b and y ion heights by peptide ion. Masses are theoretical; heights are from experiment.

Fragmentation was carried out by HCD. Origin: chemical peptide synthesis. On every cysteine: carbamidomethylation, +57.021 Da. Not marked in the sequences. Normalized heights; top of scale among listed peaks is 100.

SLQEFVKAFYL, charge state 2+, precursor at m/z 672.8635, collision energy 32
132.102 56 y1
201.123 63 b2
295.165 100 y2
329.182 39 b3
442.234 4 y3
452.250 7 b8 2+
458.225 35 b4
513.271 7 y4
605.293 27 b5
641.366 76 y5
704.361 36 b6
740.434 40 y6
887.503 39 y7
903.493 63 b8
1016.545 38 y8
1050.562 63 b9
1144.604 14 y9
1213.625 6 b10

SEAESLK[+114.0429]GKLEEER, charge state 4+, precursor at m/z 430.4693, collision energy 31
175.119 19 y1
217.082 53 b2
288.119 18 b3
304.162 27 y2
338.169 4 y5 2+
368.200 2 y8 3+
402.217 5 y6 2+
405.895 5 y9 3+
417.162 3 b4
430.211 6 b7 2+
430.727 51 y7 2+
433.204 18 y3
434.905 3 y10 3+
504.194 3 b5
551.796 79 y8 2+
562.247 34 y4
579.312 3 b10 2+
608.338 22 y9 2+
643.833 4 b11 2+
651.854 100 y10 2+
675.331 42 y5
708.354 4 b12 2+
716.376 24 y11 2+
803.426 7 y6
860.447 36 y7
1102.585 4 y8

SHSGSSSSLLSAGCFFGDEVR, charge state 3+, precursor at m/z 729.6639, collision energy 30
175.119 24 y1
225.098 13 b2
274.187 16 y2
403.230 13 y3
415.686 7 b9 2+
472.228 6 b10 2+
515.227 4 y8 2+
515.744 7 b11 2+
518.257 12 y4
575.278 71 y5
717.280 35 b8
722.347 73 y6
830.364 72 b9
869.415 61 y7
943.448 29 b10
1029.446 39 y8
1086.467 100 y9
1101.517 5 b12
1157.504 40 y10
1158.539 30 b13
1244.536 49 y11
1357.620 4 y12

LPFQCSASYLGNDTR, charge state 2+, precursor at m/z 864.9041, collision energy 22
211.144 11 b2
276.167 47 y2
358.213 5 b3
486.271 16 b4
562.258 26 y5
646.302 11 b5
675.342 16 y6
686.302 11 y12 2+
759.836 26 y13 2+
804.371 11 b7
808.362 100 y14 2+
838.405 16 y7
925.437 21 y8
996.474 11 y9
1054.466 5 b9
1083.506 26 y10
1167.550 11 b10
1243.537 37 y11
1371.596 16 y12
1453.642 26 b13
1518.664 21 y13

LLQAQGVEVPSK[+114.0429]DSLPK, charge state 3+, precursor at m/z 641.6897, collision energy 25
147.113 9 y1
227.175 30 b2
244.166 20 y2
355.234 18 b3
426.271 5 b4
444.282 7 y4
493.269 100 y8 2+
542.803 12 y9 2+
554.330 5 b5
559.309 5 y5
607.325 8 y10 2+
685.370 21 y12 2+
710.420 7 b7
740.394 9 b13 2+
749.399 17 y13 2+
784.918 49 y14 2+
801.446 4 y6
839.462 22 b8
840.452 57 b15 2+
848.947 74 y15 2+
888.479 10 y7
905.489 20 y16 2+
938.531 7 b9
985.531 99 y8
1084.600 11 y9
1213.642 20 y10
1369.732 5 y12

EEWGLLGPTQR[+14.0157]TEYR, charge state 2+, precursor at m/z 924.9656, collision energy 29
175.119 18 y1
338.182 72 y2
502.193 16 b4
532.778 5 y8 2+
561.289 5 y9 2+
615.277 16 b5
702.883 5 y12 2+
728.361 5 b6
795.923 100 y13 2+
860.444 54 y14 2+
1121.570 6 y9
1511.749 54 b13
1674.812 14 b14

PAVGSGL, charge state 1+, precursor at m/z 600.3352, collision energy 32
132.102 4 y1
169.097 100 b2
189.123 9 y2
268.166 53 b3
276.155 14 y3
325.187 24 b4
333.177 12 y4
412.219 20 b5
432.245 37 y5
469.241 6 b6
503.282 7 y6

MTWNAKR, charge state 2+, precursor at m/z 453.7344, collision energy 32
175.119 23 y1
233.095 20 b2
244.651 1 y4 2+
303.214 6 y2
337.690 33 y5 2+
374.251 18 y3
388.214 45 y6 2+
488.294 63 y4
674.373 100 y5
775.421 53 y6

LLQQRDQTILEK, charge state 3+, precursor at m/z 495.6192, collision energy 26
147.113 3 y1
227.175 10 b2
276.155 3 y2
389.239 3 y3
492.267 1 b8 2+
501.783 2 y8 2+
565.812 16 y9 2+
603.371 2 y5
629.841 100 y10 2+
686.383 38 y11 2+
731.430 1 y6
983.527 3 b8

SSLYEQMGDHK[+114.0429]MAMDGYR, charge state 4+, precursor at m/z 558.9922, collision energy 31
175.071 50 b2
175.119 16 y1
288.155 15 b3
321.139 3 y5 2+
395.204 82 y3
422.178 5 y7 2+
451.219 4 b4
510.231 62 y4
543.247 5 y8 2+
580.261 7 b5
611.776 34 y9 2+
641.271 59 y5
649.271 26 y15 3+
669.290 18 y10 2+
697.801 86 y11 2+
712.308 52 y6
763.321 100 y12 2+
827.350 55 y13 2+
843.349 44 y7
891.871 99 y14 2+
973.403 43 y15 2+
1085.487 14 y8

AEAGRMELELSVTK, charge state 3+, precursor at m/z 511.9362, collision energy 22
201.087 23 b2
248.160 1 y2
272.124 2 b3
373.169 2 b7 2+
429.711 2 b8 2+
434.261 3 y4
494.232 2 b9 2+
547.345 4 y5
631.842 12 y11 2+
667.361 100 y12 2+
676.388 4 y6
731.882 9 y13 2+
745.330 2 b7
789.472 2 y7